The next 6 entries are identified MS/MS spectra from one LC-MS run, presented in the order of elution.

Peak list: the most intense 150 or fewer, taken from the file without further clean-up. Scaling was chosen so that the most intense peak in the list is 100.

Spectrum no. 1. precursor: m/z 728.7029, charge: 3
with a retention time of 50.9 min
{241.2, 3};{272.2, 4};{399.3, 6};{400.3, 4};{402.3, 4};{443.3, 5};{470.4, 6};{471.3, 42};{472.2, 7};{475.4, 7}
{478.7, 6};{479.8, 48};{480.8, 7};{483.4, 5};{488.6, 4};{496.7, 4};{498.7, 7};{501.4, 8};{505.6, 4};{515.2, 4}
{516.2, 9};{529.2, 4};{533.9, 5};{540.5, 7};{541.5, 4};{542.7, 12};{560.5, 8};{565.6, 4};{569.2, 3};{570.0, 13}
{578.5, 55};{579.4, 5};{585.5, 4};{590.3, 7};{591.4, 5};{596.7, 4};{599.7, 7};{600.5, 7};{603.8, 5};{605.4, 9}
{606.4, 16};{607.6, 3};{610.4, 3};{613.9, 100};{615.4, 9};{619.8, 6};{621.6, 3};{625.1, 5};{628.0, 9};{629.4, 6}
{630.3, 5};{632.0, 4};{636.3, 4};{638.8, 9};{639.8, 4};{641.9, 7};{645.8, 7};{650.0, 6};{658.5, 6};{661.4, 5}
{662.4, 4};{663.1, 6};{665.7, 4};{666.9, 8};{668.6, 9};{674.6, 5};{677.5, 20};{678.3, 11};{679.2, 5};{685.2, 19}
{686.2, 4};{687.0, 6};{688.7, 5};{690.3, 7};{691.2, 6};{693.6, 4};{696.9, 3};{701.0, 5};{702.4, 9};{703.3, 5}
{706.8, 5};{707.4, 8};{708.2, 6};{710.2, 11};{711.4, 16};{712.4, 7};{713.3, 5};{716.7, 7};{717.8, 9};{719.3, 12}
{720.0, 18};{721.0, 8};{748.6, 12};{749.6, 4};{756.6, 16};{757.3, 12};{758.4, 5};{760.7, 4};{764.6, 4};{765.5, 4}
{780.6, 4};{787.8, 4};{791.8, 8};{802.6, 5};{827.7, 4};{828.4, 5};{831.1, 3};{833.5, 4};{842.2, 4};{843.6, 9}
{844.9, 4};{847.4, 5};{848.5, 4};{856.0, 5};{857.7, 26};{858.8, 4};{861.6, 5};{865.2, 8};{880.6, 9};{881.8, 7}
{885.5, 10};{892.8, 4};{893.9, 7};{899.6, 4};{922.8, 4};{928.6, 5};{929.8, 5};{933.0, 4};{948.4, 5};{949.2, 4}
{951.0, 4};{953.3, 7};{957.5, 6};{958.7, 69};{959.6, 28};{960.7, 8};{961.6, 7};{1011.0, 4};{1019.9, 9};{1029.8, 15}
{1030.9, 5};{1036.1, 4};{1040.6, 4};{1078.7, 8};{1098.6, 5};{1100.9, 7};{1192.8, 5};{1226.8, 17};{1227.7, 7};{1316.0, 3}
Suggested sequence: KAEAAPGPM(ox)SQAAPLASDSLQK
How sure: 0.98
Monoisotopic mass: 2183.0892 Da; Precursor error: -1.1 ppm; Species: Homo sapiens
Labelled peaks:
ion	m/z
y4	475.4
y6	677.5
y7	748.6
y8	861.6
y9	958.7
y10	1029.8
y17(2+)	857.7
b5	471.3
b12(2+)	578.5
b13	1226.8
b13(2+)	613.9
b15(2+)	719.3
y8-H2O	843.6
b15-H2O(2+)	710.2
b21(2+) or y21-H2O(2+)	1019.9
b5+i	472.2
y7+i	749.6
y9+i	959.6
y10+i	1030.9
b13+i	1227.7

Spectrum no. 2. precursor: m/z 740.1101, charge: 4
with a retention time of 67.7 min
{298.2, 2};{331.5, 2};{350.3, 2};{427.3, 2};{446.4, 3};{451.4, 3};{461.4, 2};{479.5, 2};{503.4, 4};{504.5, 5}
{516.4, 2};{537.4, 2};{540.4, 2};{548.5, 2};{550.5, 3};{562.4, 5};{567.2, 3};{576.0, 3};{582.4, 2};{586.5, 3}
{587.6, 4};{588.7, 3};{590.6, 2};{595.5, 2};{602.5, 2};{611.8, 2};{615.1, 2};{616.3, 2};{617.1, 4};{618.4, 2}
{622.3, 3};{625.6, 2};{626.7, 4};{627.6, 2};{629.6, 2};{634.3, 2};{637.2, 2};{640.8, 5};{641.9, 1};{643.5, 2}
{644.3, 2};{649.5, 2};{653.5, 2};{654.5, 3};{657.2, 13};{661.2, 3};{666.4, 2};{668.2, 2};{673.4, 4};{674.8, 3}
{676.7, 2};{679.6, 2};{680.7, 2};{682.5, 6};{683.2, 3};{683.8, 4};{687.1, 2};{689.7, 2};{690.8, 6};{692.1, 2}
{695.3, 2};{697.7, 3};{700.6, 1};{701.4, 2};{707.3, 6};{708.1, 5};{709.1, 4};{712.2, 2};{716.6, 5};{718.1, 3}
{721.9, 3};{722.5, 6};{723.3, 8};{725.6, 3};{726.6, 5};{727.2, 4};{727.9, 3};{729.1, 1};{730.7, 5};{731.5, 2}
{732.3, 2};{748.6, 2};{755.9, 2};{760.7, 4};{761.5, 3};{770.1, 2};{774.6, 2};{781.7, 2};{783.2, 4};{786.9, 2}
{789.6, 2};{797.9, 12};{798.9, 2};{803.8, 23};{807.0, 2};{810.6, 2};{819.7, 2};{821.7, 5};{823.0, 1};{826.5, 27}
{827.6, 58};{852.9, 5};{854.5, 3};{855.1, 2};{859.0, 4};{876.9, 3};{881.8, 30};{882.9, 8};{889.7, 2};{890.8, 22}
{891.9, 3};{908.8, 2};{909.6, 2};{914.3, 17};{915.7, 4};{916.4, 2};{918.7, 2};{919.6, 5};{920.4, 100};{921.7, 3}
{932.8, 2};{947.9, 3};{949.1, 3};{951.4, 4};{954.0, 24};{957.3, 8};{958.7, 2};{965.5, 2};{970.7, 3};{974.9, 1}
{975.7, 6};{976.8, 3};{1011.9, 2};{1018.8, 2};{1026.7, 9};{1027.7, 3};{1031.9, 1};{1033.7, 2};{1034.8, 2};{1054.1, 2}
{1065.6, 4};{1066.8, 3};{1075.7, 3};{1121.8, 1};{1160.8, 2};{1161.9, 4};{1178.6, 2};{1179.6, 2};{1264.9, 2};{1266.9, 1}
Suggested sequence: VTDYAEEKEIQSSNLETAM(ox)SVIGDRR
How sure: 0.99
Monoisotopic mass: 2956.4084 Da; Precursor error: +1.0 ppm; Species: Homo sapiens
Labelled peaks:
ion	m/z
y3	446.4
y5	616.3
y15(2+)	826.5
y16(2+)	890.8
y21(3+)	803.8
y22(3+)	827.6
b9	1065.6
b14(2+)	797.9
b9+i	1066.8

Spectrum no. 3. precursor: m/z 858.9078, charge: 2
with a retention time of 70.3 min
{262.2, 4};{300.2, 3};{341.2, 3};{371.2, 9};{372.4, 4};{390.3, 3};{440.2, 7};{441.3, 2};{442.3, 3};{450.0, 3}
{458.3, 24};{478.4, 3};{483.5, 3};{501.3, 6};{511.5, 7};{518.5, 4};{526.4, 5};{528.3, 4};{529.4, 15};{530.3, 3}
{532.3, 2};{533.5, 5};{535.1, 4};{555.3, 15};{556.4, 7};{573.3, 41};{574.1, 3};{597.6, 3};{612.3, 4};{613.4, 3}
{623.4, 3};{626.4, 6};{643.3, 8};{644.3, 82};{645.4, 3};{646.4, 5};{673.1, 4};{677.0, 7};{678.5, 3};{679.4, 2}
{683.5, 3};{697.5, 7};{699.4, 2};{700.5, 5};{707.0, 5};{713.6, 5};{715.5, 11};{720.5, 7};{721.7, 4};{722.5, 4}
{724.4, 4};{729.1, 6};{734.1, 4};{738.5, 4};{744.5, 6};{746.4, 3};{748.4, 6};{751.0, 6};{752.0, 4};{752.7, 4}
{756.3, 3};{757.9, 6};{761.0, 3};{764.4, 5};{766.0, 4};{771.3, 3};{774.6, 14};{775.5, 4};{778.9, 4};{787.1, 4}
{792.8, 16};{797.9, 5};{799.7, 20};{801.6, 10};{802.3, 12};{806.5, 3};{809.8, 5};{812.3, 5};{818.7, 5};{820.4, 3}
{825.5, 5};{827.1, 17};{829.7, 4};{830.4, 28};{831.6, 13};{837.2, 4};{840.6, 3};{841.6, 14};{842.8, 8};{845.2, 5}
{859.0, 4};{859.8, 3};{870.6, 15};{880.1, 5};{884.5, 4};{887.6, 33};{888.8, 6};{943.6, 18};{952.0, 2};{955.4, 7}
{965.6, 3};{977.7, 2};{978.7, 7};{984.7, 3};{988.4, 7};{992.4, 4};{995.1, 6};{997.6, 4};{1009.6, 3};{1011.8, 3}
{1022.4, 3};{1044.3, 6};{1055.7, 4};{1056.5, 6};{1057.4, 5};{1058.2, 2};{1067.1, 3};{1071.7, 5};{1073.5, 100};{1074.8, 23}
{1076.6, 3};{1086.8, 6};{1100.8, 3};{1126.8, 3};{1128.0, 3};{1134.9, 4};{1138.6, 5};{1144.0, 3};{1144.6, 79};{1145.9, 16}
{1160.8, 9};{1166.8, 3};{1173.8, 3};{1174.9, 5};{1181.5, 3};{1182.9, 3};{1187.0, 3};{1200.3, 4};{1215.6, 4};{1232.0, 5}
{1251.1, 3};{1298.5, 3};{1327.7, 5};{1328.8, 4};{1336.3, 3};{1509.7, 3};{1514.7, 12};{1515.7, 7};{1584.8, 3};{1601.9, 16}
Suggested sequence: LEFQQQLGEAPSDASP
How sure: 0.99
Monoisotopic mass: 1715.8002 Da; Precursor error: +0.5 ppm; Species: Homo sapiens
Labelled peaks:
ion	m/z
y6	573.3
y7	644.3
y9	830.4
y10	943.6
y13	1327.7
b3	390.3
b5	646.4
b6	774.6
b7	887.6
b9	1073.5
b10	1144.6
b14	1514.7
b15	1601.9
y4-H2O	371.2
y5-H2O	458.3
y6-H2O	555.3
y7-H2O	626.4
b4-NH3	501.3
b7-NH3	870.6
b9-NH3	1056.5
b15-NH3	1584.8
y6-H2O+i	556.4
y6+i	574.1
y7+i	645.4
b6+i	775.5
y9+i	831.6
b14+i	1515.7

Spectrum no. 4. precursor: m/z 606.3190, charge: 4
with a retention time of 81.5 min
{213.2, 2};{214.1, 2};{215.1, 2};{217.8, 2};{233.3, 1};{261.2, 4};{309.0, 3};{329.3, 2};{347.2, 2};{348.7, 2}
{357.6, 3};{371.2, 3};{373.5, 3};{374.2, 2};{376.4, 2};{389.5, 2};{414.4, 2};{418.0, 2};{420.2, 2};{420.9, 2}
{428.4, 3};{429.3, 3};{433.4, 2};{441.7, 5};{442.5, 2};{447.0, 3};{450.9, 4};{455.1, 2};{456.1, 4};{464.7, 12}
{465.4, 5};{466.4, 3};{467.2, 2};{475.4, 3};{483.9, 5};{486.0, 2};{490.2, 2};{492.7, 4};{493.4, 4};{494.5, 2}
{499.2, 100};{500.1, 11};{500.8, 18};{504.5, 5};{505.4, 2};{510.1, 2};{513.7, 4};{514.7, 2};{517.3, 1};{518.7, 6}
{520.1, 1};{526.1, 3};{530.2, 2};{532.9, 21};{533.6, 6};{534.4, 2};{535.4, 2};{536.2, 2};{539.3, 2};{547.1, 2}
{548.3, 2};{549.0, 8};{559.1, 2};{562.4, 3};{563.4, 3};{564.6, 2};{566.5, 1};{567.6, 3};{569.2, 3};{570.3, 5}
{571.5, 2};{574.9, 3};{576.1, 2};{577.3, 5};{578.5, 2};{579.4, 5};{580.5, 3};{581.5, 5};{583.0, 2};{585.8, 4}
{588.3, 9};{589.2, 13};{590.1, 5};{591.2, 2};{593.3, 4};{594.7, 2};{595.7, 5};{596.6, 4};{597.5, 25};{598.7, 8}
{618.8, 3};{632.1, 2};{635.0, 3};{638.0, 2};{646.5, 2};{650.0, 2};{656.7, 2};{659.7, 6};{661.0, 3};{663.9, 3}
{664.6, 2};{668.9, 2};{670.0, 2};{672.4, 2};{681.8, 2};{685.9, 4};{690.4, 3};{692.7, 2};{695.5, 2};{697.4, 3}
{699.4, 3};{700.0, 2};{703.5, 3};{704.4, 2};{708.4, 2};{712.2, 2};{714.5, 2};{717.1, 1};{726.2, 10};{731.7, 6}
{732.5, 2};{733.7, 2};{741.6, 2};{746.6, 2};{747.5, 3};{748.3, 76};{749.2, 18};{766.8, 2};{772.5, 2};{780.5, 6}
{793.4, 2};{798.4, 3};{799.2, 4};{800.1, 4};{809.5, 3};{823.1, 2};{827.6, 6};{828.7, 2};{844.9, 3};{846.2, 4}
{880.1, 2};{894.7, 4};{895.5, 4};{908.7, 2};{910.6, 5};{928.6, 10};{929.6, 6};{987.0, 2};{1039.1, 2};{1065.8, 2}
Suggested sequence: DPSESTPLTPATEPLHDFVIKK
How sure: 0.90
Monoisotopic mass: 2421.2428 Da; Precursor error: +1.7 ppm; Species: Homo sapiens
Labelled peaks:
ion	m/z
y8(2+)	500.8
y13(2+)	748.3
y13(3+)	499.2
y14(3+)	532.9
b8	827.6
b9	928.6
a6	589.2
b11(2+) or y9(2+)	549.0
b8+i	828.7
b9+i	929.6

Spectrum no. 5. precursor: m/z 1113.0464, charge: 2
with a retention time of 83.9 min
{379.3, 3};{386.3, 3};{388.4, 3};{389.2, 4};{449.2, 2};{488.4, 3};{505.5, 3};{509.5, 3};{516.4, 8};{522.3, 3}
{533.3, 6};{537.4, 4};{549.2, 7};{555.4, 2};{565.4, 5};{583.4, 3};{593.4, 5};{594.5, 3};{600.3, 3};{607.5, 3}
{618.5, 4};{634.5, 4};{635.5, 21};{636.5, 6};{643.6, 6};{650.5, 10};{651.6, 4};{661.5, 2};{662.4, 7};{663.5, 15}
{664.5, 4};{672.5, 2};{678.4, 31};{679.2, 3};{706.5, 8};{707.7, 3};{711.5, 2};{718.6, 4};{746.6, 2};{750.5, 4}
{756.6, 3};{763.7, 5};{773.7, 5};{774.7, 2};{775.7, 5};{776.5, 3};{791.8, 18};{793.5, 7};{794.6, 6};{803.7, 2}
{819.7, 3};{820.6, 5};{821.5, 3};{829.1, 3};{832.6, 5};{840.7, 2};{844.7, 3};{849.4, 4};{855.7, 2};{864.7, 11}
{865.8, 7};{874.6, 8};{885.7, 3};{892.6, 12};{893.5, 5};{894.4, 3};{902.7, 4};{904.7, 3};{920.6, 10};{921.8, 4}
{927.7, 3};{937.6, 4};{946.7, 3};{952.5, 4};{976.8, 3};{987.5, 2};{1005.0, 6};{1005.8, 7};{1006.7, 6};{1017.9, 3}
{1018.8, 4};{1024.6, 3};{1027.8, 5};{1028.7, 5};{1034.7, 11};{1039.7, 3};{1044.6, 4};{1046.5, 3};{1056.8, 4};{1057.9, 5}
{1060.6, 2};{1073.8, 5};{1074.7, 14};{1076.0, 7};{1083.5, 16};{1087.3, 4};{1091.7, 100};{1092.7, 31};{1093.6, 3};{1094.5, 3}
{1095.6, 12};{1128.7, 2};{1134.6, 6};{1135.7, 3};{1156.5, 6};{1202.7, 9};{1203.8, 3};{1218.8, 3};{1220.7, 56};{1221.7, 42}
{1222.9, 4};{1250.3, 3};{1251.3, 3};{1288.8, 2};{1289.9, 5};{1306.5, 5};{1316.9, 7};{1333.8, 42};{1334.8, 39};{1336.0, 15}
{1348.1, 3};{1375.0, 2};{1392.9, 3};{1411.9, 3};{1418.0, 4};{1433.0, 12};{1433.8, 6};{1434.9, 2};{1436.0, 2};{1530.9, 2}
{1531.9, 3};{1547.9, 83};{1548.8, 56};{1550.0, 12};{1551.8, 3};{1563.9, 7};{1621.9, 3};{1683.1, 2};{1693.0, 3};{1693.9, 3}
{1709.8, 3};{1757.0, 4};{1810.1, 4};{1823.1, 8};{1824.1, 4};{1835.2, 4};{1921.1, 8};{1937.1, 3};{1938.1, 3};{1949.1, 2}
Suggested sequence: DNSM(ox)TLLQATLDIVETETSK
How sure: 0.90
Monoisotopic mass: 2224.0781 Da; Precursor error: +0.1 ppm; Species: Homo sapiens
Labelled peaks:
ion	m/z
y7	793.5
y14	1547.9
b6	678.4
b10	1091.7
b13	1433.0
b14	1531.9
y11-NH3	1218.8
y12-H2O	1288.8
y14-NH3	1530.9
b6-NH3	661.5
b10-NH3	1074.7
a5	537.4
a6	650.5
b10+i	1092.7
y14+i	1548.8

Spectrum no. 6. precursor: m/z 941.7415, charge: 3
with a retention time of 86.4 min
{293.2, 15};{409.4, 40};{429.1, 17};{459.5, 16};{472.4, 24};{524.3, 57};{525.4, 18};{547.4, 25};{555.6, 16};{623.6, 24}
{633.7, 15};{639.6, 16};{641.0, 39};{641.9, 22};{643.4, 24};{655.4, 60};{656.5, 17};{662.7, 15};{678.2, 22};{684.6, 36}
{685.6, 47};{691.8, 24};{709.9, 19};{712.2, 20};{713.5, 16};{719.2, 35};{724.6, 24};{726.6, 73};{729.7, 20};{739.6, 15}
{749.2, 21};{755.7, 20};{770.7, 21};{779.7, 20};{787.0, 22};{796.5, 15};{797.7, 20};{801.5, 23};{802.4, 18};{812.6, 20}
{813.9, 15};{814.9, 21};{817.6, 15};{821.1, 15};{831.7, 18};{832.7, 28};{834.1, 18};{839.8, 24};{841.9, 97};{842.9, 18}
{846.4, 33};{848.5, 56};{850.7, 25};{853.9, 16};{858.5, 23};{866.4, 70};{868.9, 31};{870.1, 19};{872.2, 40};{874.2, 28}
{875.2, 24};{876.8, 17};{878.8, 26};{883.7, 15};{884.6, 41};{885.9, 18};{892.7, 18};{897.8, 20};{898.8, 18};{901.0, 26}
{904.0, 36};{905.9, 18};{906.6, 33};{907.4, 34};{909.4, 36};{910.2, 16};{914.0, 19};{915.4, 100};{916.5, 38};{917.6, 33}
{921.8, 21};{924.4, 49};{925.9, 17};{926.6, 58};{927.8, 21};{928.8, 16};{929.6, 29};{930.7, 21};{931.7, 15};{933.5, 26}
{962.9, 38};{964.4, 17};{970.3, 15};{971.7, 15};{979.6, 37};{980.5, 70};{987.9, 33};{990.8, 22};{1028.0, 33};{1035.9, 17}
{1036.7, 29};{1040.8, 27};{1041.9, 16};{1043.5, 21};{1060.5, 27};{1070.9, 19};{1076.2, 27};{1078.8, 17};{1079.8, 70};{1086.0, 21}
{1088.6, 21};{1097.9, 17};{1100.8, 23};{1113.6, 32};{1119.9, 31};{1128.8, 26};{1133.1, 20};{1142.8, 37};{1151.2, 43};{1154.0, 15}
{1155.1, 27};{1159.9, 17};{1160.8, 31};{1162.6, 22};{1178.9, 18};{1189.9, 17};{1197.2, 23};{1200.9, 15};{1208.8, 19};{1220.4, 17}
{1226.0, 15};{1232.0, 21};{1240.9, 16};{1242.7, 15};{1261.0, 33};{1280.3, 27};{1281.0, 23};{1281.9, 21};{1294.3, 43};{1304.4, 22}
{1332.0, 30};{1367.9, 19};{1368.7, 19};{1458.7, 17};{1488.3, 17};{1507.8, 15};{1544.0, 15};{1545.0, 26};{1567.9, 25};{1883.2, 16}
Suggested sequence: SEQSSM(ox)SIEFGQESPEQSLAMDFSR
How sure: 0.99
Monoisotopic mass: 2822.2011 Da; Precursor error: +0.6 ppm; Species: Homo sapiens
Labelled peaks:
ion	m/z
y3	409.4
y4	524.3
y5	655.4
y6	726.6
y8	926.6
y11(2+)	641.0
y12(2+)	684.6
y13(2+)	749.2
y15(2+)	841.9
y17(2+)	979.6
y19(2+)	1079.8
y23(2+)	1304.4
b8	866.4
b15(2+)	821.1
b8-H2O	848.5
y4+i	525.4
y5+i	656.5

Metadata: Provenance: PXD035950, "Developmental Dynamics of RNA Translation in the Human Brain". Derived from Homo sapiens. Conditions of this sample: material: neurons. Digestion protease: trypsin. How were the spectra acquired? On LTQ Orbitrap Velos, using CID. Fragment m/z values are accurate only to about 0.5.